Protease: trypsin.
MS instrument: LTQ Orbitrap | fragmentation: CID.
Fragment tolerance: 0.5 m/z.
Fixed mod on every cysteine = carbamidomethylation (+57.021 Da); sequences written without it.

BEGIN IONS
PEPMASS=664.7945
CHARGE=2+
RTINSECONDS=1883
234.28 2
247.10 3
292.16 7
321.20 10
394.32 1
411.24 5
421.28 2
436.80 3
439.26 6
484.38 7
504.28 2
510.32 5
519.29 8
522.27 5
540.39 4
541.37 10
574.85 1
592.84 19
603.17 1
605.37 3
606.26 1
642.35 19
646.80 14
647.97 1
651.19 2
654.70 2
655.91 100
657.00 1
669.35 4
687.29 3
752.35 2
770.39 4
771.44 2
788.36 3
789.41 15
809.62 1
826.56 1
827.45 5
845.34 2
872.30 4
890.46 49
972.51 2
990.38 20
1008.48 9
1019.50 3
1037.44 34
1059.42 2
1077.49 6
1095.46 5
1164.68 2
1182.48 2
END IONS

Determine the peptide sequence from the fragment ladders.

A neutral mass of 1327.574 Da follows from the precursor at m/z 664.7945 with charge 2+.

y series from the C-terminal end, starting value H2O + H+ (19.018):
y2 234.28: +215.26 = possibly K/Q + S, or N + T
y3 321.20: +86.92 = S
y4 484.38: +163.18 = Y
y5 541.37: +56.99 = G
y6 642.35: +100.98 = T
y7 789.41: +147.06 = tentatively F, or M(+15.99)
y8 890.46: +101.05 = T
y9 1037.44: +146.98 = F
Last y ion to whole peptide (MH+): 291.14 = possibly C(+57.02) + M, or K/Q + Y

The b series goes from the N-terminus, and its starting value is a proton (1.007):
b? 292.16: +291.15 = possibly C(+57.02) + M, or K/Q + Y
b? 439.26: +147.10 = F
b? 540.39: +101.13 = T
b? 687.29: +146.90 = tentatively F, or M(+15.99)
b? 788.36: +101.07 = T
b? 1008.48: +220.12 = possibly G + Y
b? 1095.46: +86.98 = S
b? 1182.48: +87.02 = S
From the end of the b ladder to the whole peptide (MH+, less water): 128.09 = K/Q

Together the steps give [291.15]FT[146.90]TGYSS(K/Q), with each open stretch written as its mass.

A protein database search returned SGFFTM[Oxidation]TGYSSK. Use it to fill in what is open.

SGF weighs 291.122, for the gap of 291.15.
M[Oxidation] weighs 147.035, for the gap of 146.90.
Its calculated mass is 1327.575 Da, and the precursor gives 1327.574.

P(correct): 0.99
Assignments: [(234.28, "y2+ +SK"), (321.20, "y3+ +S"), (484.38, "y4+ +Y"), (541.37, "y5+ +G"), (642.35, "y6+ +T"), (789.41, "y7+ +M[Oxidation]"), (890.46, "y8+ +T"), (1037.44, "y9+ +F"), (519.29, "y9++"), (592.84, "y10++ +F"), (292.16, "b3+ +SGF"), (439.26, "b4+ +F"), (540.39, "b5+ +T"), (687.29, "b6+ +M[Oxidation]"), (788.36, "b7+ +T"), (1008.48, "b9+ +GY"), (1095.46, "b10+ +S"), (1182.48, "b11+ +S"), (436.80, "y8-H2O++"), (1019.50, "y9-H2O+"), (510.32, "y9-H2O++"), (421.28, "b4-H2O+"), (522.27, "b5-H2O+"), (669.35, "b6-H2O+"), (770.39, "b7-H2O+"), (827.45, "b8-H2O+"), (990.38, "b9-H2O+"), (1077.49, "b10-H2O+"), (411.24, "a4+"), (655.91, "parent-H2O++")]